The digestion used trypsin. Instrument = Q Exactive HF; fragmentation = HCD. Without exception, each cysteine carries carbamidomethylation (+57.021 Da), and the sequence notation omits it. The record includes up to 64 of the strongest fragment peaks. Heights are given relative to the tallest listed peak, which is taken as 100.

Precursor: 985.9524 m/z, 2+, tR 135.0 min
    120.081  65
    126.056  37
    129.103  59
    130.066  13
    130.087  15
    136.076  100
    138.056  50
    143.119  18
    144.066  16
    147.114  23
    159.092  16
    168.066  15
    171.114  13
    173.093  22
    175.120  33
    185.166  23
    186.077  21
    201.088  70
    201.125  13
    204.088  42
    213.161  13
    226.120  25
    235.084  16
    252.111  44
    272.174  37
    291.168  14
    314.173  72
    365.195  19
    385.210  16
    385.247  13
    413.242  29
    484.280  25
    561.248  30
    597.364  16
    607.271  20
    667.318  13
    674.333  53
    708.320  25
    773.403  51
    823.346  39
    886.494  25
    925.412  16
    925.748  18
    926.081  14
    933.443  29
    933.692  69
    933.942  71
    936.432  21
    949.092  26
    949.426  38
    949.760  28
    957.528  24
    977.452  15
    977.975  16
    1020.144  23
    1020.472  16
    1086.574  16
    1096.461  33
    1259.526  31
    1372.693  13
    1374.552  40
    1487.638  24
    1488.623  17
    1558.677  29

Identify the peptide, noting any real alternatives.
#1 AELVALDYCIDTSNDGSK - 0.99

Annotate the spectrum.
[(147.114, "y1"), (291.168, "y3"), (607.271, "y6"), (708.320, "y7"), (823.346, "y8"), (936.432, "y9"), (1096.461, "y10"), (1259.526, "y11"), (1374.552, "y12"), (1487.638, "y13"), (1558.677, "y14"), (201.088, "b2"), (314.173, "b3"), (413.242, "b4"), (484.280, "b5"), (597.364, "b6"), (129.103, "y1-H2O"), (130.087, "y1-NH3"), (173.093, "a2"), (385.247, "a4"), (977.452, "parent-NH3++"), (136.076, "imm(Y)")]

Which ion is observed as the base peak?
The peak at m/z 136.076 is assigned to imm(Y), which represents the immonium ion of tyrosine.